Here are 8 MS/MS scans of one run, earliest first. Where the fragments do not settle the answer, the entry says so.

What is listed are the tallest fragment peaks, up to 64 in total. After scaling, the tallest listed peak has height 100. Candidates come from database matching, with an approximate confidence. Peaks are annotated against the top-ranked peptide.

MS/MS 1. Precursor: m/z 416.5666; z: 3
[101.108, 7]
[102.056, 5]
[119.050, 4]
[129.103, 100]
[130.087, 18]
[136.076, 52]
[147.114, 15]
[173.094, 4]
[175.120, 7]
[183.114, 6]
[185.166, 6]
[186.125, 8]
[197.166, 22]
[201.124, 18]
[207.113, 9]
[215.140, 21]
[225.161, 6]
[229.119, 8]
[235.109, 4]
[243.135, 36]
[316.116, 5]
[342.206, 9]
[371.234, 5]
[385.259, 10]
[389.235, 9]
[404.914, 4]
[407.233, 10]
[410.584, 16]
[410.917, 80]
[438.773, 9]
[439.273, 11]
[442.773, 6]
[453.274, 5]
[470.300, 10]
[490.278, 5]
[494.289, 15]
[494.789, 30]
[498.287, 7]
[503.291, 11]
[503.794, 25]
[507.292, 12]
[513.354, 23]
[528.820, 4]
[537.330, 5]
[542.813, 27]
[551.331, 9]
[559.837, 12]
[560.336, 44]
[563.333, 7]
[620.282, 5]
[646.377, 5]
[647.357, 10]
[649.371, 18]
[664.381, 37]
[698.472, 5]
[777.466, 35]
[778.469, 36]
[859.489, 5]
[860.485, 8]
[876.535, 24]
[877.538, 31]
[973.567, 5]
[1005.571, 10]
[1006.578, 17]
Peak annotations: {"147.114": "y1 +K", "513.354": "y4 +PLR", "698.472": "y6 +GK", "385.259": "y7²⁺ +A", "442.773": "y8²⁺ +D", "507.292": "y9²⁺ +E", "542.813": "y10²⁺ +A", "235.109": "b2 +YA", "129.103": "y1-H2O", "130.087": "y1-NH3", "498.287": "y9-H2O²⁺", "207.113": "a2", "101.108": "imm K", "102.056": "imm E", "136.076": "imm Y"}
Matches:
1. YAEDAGKPLRK, high, 99%
Molecular formula: C55H90N16O17
Calculated mass: 1246.6670 Da
Protein: NADH:ubiquinone oxidoreductase (C3Y92_00840, A0A4V0YQC9)
Residues: 538-548
Precursor neutral mass: 1246.678 Da

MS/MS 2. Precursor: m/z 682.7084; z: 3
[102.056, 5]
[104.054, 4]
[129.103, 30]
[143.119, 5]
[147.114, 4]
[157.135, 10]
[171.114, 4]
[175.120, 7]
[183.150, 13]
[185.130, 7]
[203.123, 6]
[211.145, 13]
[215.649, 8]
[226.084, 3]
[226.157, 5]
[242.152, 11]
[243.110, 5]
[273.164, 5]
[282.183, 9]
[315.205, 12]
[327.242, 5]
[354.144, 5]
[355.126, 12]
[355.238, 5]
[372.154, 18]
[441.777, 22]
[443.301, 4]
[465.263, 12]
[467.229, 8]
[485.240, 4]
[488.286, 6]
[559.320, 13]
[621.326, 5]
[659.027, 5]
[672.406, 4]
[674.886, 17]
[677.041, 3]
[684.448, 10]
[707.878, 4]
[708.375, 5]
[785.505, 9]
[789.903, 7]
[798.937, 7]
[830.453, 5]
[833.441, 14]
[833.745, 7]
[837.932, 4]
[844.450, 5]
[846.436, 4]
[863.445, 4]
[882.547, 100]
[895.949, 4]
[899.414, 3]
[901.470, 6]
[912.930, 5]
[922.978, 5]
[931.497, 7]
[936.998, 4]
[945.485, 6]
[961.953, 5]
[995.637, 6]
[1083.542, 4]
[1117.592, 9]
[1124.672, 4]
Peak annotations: {"175.120": "y1 +R", "215.649": "y3²⁺ +VR", "273.164": "y4²⁺ +D", "830.453": "y7 +AVD", "465.263": "y8²⁺ +V", "789.903": "y14²⁺", "846.436": "y15²⁺ +I", "931.497": "y17²⁺ +GL", "659.027": "y18³⁺ +L", "185.130": "b2 +AL", "242.152": "b3 +G", "355.238": "b4 +L", "1117.592": "b11", "837.932": "y15-NH3²⁺", "922.978": "y17-NH3²⁺", "157.135": "a2", "327.242": "a4"}
Matches:
1. ALGLIVTSPQDVAVDDVRR with a sodium ion in place of a proton (+21.982 Da); the site is not settled, fairly high, 90%
Protein: Iron-sulfur cluster carrier protein (C3Y92_04265, A0A4P6HIV9)
Residues: 162-180
Precursor neutral mass: 2045.103 Da

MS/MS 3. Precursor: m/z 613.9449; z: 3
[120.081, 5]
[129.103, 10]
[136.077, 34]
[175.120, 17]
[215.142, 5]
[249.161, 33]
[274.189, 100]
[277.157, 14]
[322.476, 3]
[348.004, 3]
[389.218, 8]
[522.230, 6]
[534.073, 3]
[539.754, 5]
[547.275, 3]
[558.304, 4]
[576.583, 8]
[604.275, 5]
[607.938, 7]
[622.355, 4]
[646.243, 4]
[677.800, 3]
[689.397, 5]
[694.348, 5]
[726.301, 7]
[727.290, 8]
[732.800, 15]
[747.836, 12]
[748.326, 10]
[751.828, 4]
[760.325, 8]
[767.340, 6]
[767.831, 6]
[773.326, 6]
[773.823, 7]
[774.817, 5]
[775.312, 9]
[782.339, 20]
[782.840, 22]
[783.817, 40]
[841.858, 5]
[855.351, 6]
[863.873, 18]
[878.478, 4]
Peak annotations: {"175.120": "y1 +R", "274.189": "y2 +V", "389.218": "y3 +D", "732.800": "y13²⁺", "782.339": "y14²⁺ +V", "863.873": "y15²⁺ +Y", "277.157": "b2 +LY", "773.326": "y14-H2O²⁺", "773.823": "y14-NH3²⁺", "855.351": "y15-NH3²⁺", "249.161": "a2", "607.938": "prec-H2O³⁺", "120.081": "imm F", "136.077": "imm Y", "782.840": "y14²⁺ iso1"}
Matches:
1. LYVGNLSFSSTEDDVR with a calcium ion in place of two protons (+37.947 Da) (unlocalised), low, 40%
Precursor neutral mass: 1838.813 Da

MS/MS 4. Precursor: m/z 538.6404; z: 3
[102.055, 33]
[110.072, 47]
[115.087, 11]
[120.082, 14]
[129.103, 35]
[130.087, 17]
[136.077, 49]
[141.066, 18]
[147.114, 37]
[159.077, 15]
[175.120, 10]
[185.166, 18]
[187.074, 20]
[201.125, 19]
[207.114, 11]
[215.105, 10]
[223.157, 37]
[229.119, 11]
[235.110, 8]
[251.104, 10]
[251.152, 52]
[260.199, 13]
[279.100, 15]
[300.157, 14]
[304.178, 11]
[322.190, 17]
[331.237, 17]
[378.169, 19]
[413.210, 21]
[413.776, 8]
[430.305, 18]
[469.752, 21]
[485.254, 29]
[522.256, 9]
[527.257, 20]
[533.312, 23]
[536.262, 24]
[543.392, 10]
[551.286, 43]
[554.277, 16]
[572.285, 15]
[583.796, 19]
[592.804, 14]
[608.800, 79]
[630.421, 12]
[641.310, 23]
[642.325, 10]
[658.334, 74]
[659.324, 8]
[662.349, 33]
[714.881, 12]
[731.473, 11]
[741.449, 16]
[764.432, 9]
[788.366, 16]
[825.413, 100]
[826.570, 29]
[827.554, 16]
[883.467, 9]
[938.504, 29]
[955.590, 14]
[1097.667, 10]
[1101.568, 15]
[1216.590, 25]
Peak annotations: {"147.114": "y1 +K", "260.199": "y2 +L", "331.237": "y3 +A", "430.305": "y4 +V", "543.392": "y5 +L", "630.421": "y6 +S", "413.776": "y8²⁺ +LT[Dehydrated]", "955.590": "y9 +E", "251.152": "b2 +HL", "322.190": "b3 +A", "485.254": "b4 +Y", "572.285": "b5 +S", "659.324": "b6 +S", "788.366": "b7 +E", "536.262": "b10²⁺ +LT[Dehydrated]S", "592.804": "b11²⁺ +L", "129.103": "y1-H2O", "130.087": "y1-NH3", "304.178": "b3-H2O", "554.277": "b5-H2O", "641.310": "b6-H2O", "527.257": "b10-H2O²⁺", "583.796": "b11-H2O²⁺", "223.157": "a2", "102.055": "imm E", "110.072": "imm H", "136.077": "imm Y"}
Matches:
1. HLAYSSELT[Dehydrated]SLVALK, low, 50%
Precursor neutral mass: 1612.899 Da

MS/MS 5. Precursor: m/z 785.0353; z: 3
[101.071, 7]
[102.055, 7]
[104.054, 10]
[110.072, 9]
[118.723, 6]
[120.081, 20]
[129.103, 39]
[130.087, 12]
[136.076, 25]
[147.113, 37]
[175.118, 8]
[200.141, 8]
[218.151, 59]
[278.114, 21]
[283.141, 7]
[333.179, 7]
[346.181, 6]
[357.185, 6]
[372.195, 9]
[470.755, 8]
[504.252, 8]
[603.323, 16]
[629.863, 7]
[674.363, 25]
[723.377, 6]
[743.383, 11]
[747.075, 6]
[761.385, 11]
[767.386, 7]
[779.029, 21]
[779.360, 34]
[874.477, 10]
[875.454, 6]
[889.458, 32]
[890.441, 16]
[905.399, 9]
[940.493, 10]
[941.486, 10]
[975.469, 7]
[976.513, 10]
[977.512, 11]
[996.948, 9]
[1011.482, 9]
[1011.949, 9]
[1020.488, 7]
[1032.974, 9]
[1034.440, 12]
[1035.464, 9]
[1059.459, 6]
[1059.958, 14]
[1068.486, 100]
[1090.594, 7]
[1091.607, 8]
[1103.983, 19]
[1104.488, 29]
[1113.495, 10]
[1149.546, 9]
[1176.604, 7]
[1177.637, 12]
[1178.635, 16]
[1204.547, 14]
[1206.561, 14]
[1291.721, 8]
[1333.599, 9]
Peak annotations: {"147.113": "y1 +K", "218.151": "y2 +A", "333.179": "y3 +D", "1034.440": "y10", "1204.547": "y12 +GI", "1333.599": "y13 +E", "357.185": "b3 +RAE", "504.252": "b4 +F", "603.323": "b5 +V", "674.363": "b6 +A", "761.385": "b7 +S", "889.458": "b8 +Q", "1020.488": "b9 +M", "1149.546": "b10 +E", "1206.561": "b11 +G", "779.360": "b14²⁺ +IE[Cation:Na]S", "1068.486": "b20²⁺", "1103.983": "b21²⁺ +A", "129.103": "y1-H2O", "130.087": "y1-NH3", "200.141": "y2-H2O", "743.383": "b7-H2O", "372.195": "b7-H2O²⁺", "1059.459": "b20-H2O²⁺", "1059.958": "b20-NH3²⁺", "779.029": "prec-H2O³⁺", "101.071": "imm Q", "102.055": "imm E", "104.054": "imm M", "120.081": "imm F", "1104.488": "b21²⁺ iso1"}
Matches:
1. RAEFVASQMEGIESFASSADAK + a sodium ion in place of a proton (+21.982 Da) (site open), fairly high, 90%
Protein: ATP synthase subunit b (atpF, A0A4P6HQP9)
Residues: 37-58
Precursor neutral mass: 2352.084 Da

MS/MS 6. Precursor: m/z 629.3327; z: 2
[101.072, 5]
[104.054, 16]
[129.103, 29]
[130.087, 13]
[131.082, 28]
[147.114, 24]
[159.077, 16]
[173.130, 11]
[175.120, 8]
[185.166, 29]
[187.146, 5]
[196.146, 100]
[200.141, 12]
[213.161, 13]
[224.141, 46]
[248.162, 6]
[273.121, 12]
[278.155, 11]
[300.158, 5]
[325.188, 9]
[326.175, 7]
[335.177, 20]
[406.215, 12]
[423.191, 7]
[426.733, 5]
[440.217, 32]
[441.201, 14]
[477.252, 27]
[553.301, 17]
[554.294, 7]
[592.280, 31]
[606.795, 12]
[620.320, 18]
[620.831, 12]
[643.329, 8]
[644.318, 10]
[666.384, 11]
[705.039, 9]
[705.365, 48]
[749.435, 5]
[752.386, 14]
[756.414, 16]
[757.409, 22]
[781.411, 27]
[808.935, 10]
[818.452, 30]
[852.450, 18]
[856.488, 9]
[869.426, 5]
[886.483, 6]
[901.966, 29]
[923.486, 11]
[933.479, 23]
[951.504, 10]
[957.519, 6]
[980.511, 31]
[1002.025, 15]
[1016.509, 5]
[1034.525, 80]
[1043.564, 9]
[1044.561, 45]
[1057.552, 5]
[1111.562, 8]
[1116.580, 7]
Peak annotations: no ion series assigned
Matches: no peptide assigned
Precursor neutral mass: 1256.651 Da

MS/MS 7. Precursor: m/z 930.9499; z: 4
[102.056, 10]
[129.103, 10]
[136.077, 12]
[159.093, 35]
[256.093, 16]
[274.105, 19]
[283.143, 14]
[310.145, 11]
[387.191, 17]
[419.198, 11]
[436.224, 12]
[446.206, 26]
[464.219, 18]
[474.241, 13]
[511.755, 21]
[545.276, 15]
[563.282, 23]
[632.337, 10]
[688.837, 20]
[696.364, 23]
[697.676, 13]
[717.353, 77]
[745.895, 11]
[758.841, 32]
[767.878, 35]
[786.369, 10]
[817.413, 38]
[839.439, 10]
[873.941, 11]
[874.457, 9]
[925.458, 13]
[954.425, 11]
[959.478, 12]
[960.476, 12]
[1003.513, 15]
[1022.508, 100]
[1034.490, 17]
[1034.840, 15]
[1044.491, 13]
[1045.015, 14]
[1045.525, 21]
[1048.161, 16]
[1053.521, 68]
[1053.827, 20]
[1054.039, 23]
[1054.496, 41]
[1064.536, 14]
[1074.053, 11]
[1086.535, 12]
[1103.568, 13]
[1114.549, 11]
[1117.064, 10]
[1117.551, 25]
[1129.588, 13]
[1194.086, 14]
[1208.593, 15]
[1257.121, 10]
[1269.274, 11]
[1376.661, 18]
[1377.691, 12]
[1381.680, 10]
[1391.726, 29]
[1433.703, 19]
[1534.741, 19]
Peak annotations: {"925.458": "y7", "1022.508": "y8 +P", "511.755": "y8²⁺", "1208.593": "y9 +W", "1376.661": "y11 +PA", "688.837": "y11²⁺", "1433.703": "y12 +G", "1534.741": "y13 +T", "767.878": "y13²⁺", "817.413": "y14²⁺ +V", "545.276": "y14³⁺", "873.941": "y15²⁺ +I", "959.478": "y17²⁺ +GN", "1053.521": "y19²⁺ +TS", "1034.490": "y28³⁺", "1086.535": "y30³⁺ +VG", "464.219": "b5", "563.282": "b6 +V", "717.353": "b8 +GP", "419.198": "y6-NH3²⁺", "1045.015": "y19-NH3²⁺", "1129.588": "y21-H2O²⁺", "283.143": "b4-H2O", "446.206": "b5-H2O", "436.224": "a5", "136.077": "imm Y", "159.093": "imm W", "1045.525": "y19-NH3²⁺ iso1"}
Matches:
1. AGATYVGPNETFTNAVTSGNIVTGPAWPAHPQWMR with a sodium ion in place of a proton (+21.982 Da); the site is not settled, low, 40%
Precursor neutral mass: 3719.770 Da

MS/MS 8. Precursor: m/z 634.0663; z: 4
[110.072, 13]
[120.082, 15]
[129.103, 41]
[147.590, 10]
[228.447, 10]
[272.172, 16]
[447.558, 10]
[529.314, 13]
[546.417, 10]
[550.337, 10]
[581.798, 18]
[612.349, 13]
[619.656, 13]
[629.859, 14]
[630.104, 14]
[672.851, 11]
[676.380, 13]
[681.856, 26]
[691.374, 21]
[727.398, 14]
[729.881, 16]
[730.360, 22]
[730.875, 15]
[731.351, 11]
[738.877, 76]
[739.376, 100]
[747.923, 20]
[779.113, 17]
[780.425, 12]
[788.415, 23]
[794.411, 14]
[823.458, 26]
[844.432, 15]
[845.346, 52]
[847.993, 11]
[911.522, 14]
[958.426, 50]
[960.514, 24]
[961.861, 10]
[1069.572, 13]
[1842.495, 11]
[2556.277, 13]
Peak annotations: {"272.172": "y2 +PR", "529.314": "y4 +EK", "676.380": "y5 +F", "823.458": "y6 +F", "960.514": "y7 +H", "581.798": "y8²⁺ +W[Oxidation]", "681.856": "y10²⁺ +SL", "738.877": "y11²⁺ +N", "788.415": "y12²⁺ +V", "845.346": "b7", "958.426": "b8 +L", "672.851": "y10-H2O²⁺", "729.881": "y11-H2O²⁺", "730.360": "y11-NH3²⁺", "110.072": "imm H", "120.082": "imm F", "739.376": "y11²⁺ iso1"}
Matches:
1. DNIHSYDLVNSLW[Oxidation]HFFEKPR, medium, 75%
Precursor neutral mass: 2532.236 Da

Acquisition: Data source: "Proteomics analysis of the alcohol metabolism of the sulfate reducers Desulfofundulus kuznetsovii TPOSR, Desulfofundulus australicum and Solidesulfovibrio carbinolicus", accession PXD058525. Protease used: trypsin. Mass spectrometer: Orbitrap Exploris 480. Fragmentation method: HCD.